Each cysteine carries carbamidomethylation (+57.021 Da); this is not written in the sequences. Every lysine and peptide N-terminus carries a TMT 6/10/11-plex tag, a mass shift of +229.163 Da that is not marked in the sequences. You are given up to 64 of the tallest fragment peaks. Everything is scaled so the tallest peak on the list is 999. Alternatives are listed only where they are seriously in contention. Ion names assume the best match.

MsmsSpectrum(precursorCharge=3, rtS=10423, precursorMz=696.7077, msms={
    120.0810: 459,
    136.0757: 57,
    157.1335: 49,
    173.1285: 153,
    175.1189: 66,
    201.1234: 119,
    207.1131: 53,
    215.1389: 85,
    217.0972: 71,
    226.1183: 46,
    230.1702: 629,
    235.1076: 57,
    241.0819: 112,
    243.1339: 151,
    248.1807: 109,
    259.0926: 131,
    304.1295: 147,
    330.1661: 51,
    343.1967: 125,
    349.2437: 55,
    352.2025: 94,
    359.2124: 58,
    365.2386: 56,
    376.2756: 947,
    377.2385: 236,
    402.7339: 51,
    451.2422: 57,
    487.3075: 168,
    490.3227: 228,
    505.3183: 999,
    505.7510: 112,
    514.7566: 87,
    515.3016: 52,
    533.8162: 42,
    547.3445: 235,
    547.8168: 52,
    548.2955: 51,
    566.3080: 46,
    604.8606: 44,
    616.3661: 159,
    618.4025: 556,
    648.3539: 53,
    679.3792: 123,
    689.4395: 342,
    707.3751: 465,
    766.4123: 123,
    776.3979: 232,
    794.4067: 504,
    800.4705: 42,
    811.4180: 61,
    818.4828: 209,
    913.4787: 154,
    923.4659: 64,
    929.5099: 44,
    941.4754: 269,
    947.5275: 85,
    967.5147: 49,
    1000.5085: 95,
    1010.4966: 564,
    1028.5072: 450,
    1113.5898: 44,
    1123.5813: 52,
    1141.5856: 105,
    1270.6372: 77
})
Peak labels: y1 376.28, y2 505.32, y3 618.40, y4 689.44, y5 818.48, y6 947.53, b1 377.24, b2 490.32, b3 547.34, b4 707.38, b5 794.41, b6 941.48, b7 1028.51, b8 1141.59, b9 1270.64, y2-H2O 487.31, y5-H2O 800.47, y6-H2O 929.51, b5-H2O 776.40, b6-H2O 923.47, b7-H2O 1010.50, b8-H2O 1123.58, a1 349.24, a4 679.38, a5 766.41, a6 913.48, a7 1000.51, a8 1113.59, int SL-CO 173.13, int SL 201.12, int SF-CO 207.11, int LE-CO 215.14, int SF-H2O 217.10, int SF 235.11, int EE-H2O 241.08, int LE 243.13, int EE 259.09, int SLE 330.17, immonium F 120.08, cleaved tag 230.17
Proposed sequence: FLGCSFSLEEALEK - almost certain
Mods: only the fixed ones
Molecular formula: C89[13C]8H152N18[15N]2O28S
Theoretical neutral mass: 2087.1015 Da
Cleavages seen: 13 of 13
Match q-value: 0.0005
Source protein: D-glutamate cyclase, mitochondrial (DGLUCY, Q7Z3D6)
Organism: Homo sapiens
Termini: one end was not made by the enzyme
Residues the ladder does not order: none

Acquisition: Sample organism: Homo sapiens. Experimental condition: material: lung tissue; clinical group: never-smoker lung adenocarcinoma without EGFR or ALK alteration; extract: tryptic peptides, high-pH reversed-phase fraction, global proteome; fraction: 10. The digest was prepared with trypsin. MS/MS on Q Exactive, fragmentation by HCD.